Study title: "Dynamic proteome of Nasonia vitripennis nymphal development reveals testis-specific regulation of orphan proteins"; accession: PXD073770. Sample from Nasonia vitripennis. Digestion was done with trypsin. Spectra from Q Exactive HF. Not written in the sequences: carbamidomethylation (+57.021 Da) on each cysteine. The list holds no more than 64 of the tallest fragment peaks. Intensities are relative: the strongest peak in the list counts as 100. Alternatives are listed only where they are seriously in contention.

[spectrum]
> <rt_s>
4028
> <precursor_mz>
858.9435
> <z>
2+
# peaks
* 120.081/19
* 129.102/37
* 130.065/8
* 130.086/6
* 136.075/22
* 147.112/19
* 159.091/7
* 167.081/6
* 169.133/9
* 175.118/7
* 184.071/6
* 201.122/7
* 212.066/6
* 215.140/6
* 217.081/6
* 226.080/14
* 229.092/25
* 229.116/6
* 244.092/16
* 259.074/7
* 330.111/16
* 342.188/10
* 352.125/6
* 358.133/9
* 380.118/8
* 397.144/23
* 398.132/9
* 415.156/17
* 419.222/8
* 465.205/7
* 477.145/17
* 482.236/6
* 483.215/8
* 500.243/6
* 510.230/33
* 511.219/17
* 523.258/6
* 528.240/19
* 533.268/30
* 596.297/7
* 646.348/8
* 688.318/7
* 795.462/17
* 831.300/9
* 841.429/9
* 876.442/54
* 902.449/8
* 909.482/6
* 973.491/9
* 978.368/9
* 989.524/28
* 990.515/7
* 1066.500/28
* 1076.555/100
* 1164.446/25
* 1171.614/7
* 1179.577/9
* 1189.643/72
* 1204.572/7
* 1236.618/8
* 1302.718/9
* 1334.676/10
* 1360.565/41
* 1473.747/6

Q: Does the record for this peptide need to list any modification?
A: Modifications to report: none.

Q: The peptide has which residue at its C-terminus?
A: Lysine (K)

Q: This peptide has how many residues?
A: Number of residues: 16.

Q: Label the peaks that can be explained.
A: y1-H2O = 129.10; y1-NH3 = 130.09; y1 = 147.11; internal-LS = 201.12; internal-IT = 215.14; b2-H2O = 226.08; b2 = 244.09; b4-H2O = 397.14; b4-NH3 = 398.13; b4 = 415.16; y4 = 419.22; a5 = 500.24; b5-H2O = 510.23; b5-NH3 = 511.22; b5 = 528.24; y5 = 533.27; y6 = 646.35; b8 = 841.43; y8 = 876.44; y9 = 989.52; y10 = 1076.56; y11-H2O = 1171.61; y11 = 1189.64; y12 = 1302.72

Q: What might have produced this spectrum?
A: ENGNILSITEINTGNK
Est. probability: 99%
Runners-up: none

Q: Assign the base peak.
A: The signal at m/z 1076.555 corresponds to y10, namely the last 10 residues (SITEINTGNK), charge 1+.